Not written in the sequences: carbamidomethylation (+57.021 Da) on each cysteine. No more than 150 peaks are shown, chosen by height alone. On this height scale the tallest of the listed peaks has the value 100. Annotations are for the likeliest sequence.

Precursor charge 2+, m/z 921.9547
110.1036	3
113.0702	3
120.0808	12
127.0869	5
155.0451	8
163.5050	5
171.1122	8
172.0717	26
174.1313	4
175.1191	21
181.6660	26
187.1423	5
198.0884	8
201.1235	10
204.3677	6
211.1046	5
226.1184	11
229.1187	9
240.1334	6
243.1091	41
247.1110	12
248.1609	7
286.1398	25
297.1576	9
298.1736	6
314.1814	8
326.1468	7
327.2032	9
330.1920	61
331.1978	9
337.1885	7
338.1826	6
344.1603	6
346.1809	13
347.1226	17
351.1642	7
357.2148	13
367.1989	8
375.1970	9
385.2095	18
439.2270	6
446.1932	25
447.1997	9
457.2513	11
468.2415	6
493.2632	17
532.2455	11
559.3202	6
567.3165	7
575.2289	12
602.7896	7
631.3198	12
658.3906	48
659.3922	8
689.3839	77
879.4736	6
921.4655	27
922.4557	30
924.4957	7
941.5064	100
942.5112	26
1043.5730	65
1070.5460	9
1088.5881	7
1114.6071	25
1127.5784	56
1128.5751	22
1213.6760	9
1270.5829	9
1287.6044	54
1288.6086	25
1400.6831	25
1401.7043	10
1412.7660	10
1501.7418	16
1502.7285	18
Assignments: 155.0451 is b2-NH3, 172.0717 is b2, 175.1191 is y1, 243.1091 is b3, 375.1970 is y3, 559.3202 is y5, 567.3165 is internal PADVAL, 658.3906 is y6, 659.3922 is y6 isotope, 941.5064 is y9, 942.5112 is y9 isotope, 1070.5460 is y10, 1127.5784 is y11, 1128.5751 is y11 isotope, 1270.5829 is y12-NH3, 1287.6044 is y12, 1288.6086 is y12 isotope, 1400.6831 is y13, 1501.7418 is y14
Proposed peptide: GNAVTLCGEPADVALAER
Confidence: 0.99
Not ruled out: none in contention
Modifications: only the fixed ones | Formula: C76H127N23O28S | Share of listed intensity explained: 40% | Cleavages seen: 12 of 17 | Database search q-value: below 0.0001 | Protein's organism: Mycobacterium tuberculosis | Residues whose order the peaks leave open: G1-N2, P10-D12, A14-L15, A16-E17
Further peaks fit a co-eluting peptide: VADVVM[+15.9949]VAPGSIPVTTSGK, charge 2, m/z 922.50; its peaks: 171.1122 is b2, 286.1398 is b3, 385.2095 is b4, 493.2632 is y5, 689.3839 is y7, 1043.5730 is y11, 1114.6071 is y12, 1213.6760 is y13

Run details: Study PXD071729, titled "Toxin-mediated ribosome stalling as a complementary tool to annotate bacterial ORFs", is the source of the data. organism=Mycobacterium tuberculosis H37Rv. The digest was prepared with trypsin. The spectra were recorded on Orbitrap Eclipse.